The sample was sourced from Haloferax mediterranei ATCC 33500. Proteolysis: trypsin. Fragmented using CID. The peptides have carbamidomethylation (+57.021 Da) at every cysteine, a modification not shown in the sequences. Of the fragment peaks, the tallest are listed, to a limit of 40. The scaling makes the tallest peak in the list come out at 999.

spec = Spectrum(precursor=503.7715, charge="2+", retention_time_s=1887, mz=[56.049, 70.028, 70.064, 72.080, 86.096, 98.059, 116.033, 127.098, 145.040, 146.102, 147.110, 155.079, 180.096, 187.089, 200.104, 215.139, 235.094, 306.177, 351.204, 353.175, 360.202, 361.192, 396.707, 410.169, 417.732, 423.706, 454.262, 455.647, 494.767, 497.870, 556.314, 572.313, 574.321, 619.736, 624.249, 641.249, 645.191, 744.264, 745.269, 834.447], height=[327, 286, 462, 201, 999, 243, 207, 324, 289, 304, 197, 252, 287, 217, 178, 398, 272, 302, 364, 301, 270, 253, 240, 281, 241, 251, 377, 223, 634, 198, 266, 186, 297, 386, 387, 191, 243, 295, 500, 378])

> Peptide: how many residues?
Peptide length = 9 residues.

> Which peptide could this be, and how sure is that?
ATLM(+15.99)TLGQR - highly likely

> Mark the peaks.
360.202 = y3+, 574.321 = y5+, 361.192 = y6++, 834.447 = y7+, 417.732 = y7++, 556.314 = y5-H2O+, 155.079 = b2-H2O+, 494.767 = prec-H2O++, 86.096 = L/I immonium

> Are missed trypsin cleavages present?
There are none.

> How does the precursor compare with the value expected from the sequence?
Theoretical m/z = 503.7711, thus error = +0.7 ppm.

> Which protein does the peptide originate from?
DUF2267 domain-containing protein (HFX_1777, I3R5H2), residues 28 to 36.